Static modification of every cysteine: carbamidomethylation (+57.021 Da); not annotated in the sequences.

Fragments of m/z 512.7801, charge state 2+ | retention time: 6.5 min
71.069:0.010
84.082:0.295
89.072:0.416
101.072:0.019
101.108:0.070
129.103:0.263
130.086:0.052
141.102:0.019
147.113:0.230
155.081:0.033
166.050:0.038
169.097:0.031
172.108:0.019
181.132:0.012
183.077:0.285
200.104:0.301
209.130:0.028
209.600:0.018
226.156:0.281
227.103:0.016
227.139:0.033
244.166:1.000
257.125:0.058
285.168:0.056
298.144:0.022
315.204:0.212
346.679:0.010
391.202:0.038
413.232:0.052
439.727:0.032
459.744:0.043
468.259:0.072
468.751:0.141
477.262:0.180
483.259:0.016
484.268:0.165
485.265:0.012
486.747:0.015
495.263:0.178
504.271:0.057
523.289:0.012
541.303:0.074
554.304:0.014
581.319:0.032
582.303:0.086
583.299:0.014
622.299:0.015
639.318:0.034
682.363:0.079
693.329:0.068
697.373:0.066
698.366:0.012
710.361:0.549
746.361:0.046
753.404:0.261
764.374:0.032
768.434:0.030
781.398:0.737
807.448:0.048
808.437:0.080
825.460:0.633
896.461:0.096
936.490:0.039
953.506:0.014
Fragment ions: 84.082 K-NH3 immonium, 101.072 Q immonium, 101.108 K immonium, 129.103 y1-H2O, 130.086 y1-NH3, 141.102 internal AP-CO, 147.113 y1, 169.097 internal AP, 172.108 a2, 183.077 b2-NH3, 200.104 b2, 226.156 y2-H2O, 227.103 internal PE, 227.139 y2-NH3, 244.166 y2, 257.125 b3, 285.168 internal GAR, 315.204 y3, 346.679 b7-H2O++, 391.202 b8++, 413.232 y8++, 439.727 b9++, 468.259 y9-H2O++, 468.751 y9-NH3++, 477.262 y9++, 484.268 b5, 504.271 precursor-NH3++, 523.289 y5-H2O, 541.303 y5, 581.319 b6, 682.363 a7, 693.329 b7-NH3, 710.361 b7, 753.404 a8, 764.374 b8-NH3, 768.434 y7, 781.398 b8, 807.448 y8-H2O, 808.437 y8-NH3, 825.460 y8, 936.490 y9-NH3
Leading candidate: AQGARPEAPK (very high, 99%)
PTMs: none; Mass error: -0.5 ppm; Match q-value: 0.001; Measured neutral mass: 1023.546 Da

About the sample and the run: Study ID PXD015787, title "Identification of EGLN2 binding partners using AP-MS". The sample analysed here came from Homo sapiens. Experimental condition: material: cell lysate GST pull-down; extract: GST affinity purification, tryptic peptides. The digest was prepared with trypsin. Spectra were acquired by HCD fragmentation; the instrument was Q Exactive.